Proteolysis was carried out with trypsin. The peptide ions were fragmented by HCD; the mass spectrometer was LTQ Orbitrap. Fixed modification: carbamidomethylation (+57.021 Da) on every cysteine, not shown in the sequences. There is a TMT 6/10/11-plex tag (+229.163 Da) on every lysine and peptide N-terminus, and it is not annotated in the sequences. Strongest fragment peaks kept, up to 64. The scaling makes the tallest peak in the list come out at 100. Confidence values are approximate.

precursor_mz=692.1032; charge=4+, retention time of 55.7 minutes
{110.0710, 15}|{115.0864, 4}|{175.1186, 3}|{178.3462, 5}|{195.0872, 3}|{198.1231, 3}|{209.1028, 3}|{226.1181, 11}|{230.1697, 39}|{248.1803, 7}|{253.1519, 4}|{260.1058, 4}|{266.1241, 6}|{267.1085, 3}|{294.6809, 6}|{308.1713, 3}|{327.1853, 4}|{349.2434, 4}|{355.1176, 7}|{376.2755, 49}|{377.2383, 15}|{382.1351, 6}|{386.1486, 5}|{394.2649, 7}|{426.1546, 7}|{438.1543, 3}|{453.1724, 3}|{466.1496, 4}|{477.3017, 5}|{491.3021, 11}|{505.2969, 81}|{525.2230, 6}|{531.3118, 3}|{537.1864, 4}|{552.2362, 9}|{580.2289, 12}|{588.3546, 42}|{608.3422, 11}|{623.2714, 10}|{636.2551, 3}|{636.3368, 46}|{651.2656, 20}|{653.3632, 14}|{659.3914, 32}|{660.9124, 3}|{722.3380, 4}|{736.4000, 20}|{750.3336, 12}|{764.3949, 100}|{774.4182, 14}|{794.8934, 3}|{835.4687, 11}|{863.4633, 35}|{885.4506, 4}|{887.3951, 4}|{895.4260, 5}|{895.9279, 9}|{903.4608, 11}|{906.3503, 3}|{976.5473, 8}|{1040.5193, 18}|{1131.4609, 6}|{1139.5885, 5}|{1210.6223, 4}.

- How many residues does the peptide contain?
  Peptide length = 20 residues.

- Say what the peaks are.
  110.0710: H immonium, 195.0872: internal GH, 198.1231: internal PQ-CO, 209.1028: internal HA, 226.1181: internal PQ, 230.1697: whole tag, 260.1058: internal QM, 266.1241: internal GHA, 267.1085: internal HE, 294.6809: y3^2+, 308.1713: internal HAV, 349.2434: a1, 355.1176: internal CGH, 376.2755: y1, 377.2383: b1, 382.1351: internal HED, 386.1486: internal PQC, 426.1546: internal CGHA, 453.1724: internal HEDA, 477.3017: a2, 491.3021: y2, 505.2969: b2, 580.2289: internal PQCGH, 588.3546: y3, 608.3422: a3, 636.3368: b3, 651.2656: internal PQCGHA, 659.3914: y4, 736.4000: a4, 764.3949: b4, 774.4182: y5, 835.4687: a5, 863.4633: b5, 885.4506: y6-H2O, 895.4260: y14^2+, 895.9279: y14^2+ isotope, 903.4608: y6, 976.5473: b6, 1040.5193: y7, 1139.5885: y8, 1210.6223: y9

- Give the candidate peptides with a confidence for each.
  1) FQMQVLPQCGHAVHEDAPDK - very strong

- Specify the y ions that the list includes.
  y1, y2, y3, y4, y5, y6, y7, y8, y9 and y14.